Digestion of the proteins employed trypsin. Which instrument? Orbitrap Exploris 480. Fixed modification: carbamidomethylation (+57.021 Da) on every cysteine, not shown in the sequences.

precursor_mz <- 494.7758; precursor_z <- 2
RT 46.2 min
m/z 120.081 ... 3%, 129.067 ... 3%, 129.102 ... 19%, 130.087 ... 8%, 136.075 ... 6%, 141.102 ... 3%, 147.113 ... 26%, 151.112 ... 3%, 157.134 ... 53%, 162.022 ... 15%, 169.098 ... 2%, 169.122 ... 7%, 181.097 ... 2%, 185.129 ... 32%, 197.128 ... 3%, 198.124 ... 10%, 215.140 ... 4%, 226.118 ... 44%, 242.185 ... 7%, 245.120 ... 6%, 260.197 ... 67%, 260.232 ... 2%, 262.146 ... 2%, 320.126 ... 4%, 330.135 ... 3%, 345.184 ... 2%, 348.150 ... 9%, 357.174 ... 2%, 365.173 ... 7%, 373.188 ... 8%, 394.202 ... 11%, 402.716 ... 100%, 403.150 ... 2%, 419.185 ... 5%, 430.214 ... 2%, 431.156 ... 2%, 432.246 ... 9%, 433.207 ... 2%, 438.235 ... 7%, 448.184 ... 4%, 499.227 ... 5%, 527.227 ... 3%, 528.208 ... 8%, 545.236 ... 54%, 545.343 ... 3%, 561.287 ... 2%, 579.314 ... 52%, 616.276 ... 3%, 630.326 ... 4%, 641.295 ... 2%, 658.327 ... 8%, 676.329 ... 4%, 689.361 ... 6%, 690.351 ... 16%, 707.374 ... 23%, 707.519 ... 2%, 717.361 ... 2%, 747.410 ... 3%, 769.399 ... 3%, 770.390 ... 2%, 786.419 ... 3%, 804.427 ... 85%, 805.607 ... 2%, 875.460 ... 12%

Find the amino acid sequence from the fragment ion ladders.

Neutral precursor mass: 987.537 Da, from m/z 494.7758 at charge 2+.

Start at 19.018 (water plus a proton) and follow the y series from the C-terminus:
y1 147.113: +128.095 = K
y2 260.197: +113.084 = L/I
y4 432.246: +172.049 = possibly D + G (order not shown)
y5 579.314: +147.068 = F
y6 707.374: +128.060 = Q
y7 804.427: +97.053 = P
y8 875.460: +71.033 = A
Subtract the last y ion from the whole peptide (MH+): 113.08 = L/I

Sequence with mass gaps: LAPQF(172.049 Da)LK. Each L may be isoleucine.

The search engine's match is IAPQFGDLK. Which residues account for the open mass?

172.049 = GD (calculated 172.048)
The peptide's calculated mass is 987.539 Da.

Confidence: very strong, 99%
Peaks accounted for:
Imm-F: 120.081
y1-H2O: 129.102
y1-NH3: 130.087
internal AP-CO: 141.102
y1: 147.113
a2: 157.134
internal AP: 169.098
b2: 185.129
internal PQ-CO: 198.124
internal PQ: 226.118
y2-H2O: 242.185
y2: 260.197
internal FGD: 320.126
y6-H2O(2+): 345.184
internal PQF: 373.188
y7-NH3(2+): 394.202
y7(2+): 402.716
y4: 432.246
internal FGDL: 433.207
y8(2+): 438.235
internal QFGD: 448.184
internal PQFGD: 545.236
y5: 579.314
y6-H2O: 689.361
y6-NH3: 690.351
y6: 707.374
y7-H2O: 786.419
y7: 804.427
y8: 875.460